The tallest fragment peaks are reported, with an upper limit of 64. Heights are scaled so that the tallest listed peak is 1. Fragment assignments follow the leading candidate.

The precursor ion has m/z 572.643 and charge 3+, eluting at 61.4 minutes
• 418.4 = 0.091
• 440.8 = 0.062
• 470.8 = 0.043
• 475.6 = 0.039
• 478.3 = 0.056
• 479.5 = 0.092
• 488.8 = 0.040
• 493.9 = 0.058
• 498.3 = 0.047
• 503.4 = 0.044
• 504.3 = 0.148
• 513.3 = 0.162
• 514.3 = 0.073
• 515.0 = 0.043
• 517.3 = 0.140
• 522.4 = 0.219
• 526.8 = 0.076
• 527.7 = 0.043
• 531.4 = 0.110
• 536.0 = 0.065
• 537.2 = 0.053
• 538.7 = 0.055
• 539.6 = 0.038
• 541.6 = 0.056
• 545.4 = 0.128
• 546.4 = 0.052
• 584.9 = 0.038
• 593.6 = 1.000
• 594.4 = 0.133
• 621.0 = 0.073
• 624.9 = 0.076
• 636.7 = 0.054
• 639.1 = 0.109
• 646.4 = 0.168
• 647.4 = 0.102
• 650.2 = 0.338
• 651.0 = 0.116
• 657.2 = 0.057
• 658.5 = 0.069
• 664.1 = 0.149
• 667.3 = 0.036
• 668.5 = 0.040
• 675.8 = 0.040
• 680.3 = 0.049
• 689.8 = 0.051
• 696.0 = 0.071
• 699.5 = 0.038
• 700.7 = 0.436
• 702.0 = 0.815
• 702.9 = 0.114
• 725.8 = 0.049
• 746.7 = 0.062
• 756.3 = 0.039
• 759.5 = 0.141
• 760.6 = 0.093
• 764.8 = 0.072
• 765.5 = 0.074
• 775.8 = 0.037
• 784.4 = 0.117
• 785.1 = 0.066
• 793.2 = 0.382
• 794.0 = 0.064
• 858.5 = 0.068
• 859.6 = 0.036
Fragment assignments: {"418.4": "y(3)", "517.3": "y(4)", "646.4": "y(5)", "759.5": "y(6)", "493.9": "y(8)²⁺", "522.4": "y(9)²⁺", "593.6": "y(11)²⁺", "700.7": "y(13)²⁺", "793.2": "y(15)²⁺", "531.4": "b(5)", "479.5": "b(10)²⁺", "513.3": "b(5)-H2O or y(9)-H2O²⁺", "650.2": "y(12)²⁺ or b(13)²⁺"}
Proposed sequence: MGQTIAAGKVLEVNER
Conf.: 99%
Elemental formula: C72H126N22O24S; Monoisotopic mass: 1714.9036 Da; Intensity explained: 44%; Specificity: one end was not made by the enzyme; Stretches of unproven order: G2-Q3, T4-I5, K9-V10, N14-R16

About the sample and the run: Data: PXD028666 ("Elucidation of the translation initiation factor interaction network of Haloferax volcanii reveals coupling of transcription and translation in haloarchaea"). Taxonomy: Haloferax volcanii. Recorded for this sample: material: cytoplasmic extract, nickel affinity eluate; extract: His6-tag co-affinity isolation, tryptic digest. Proteins were cut into peptides with trypsin. Precursors were fragmented using CID; instrument: LTQ Orbitrap Velos. Fragment tolerance: 0.5 m/z.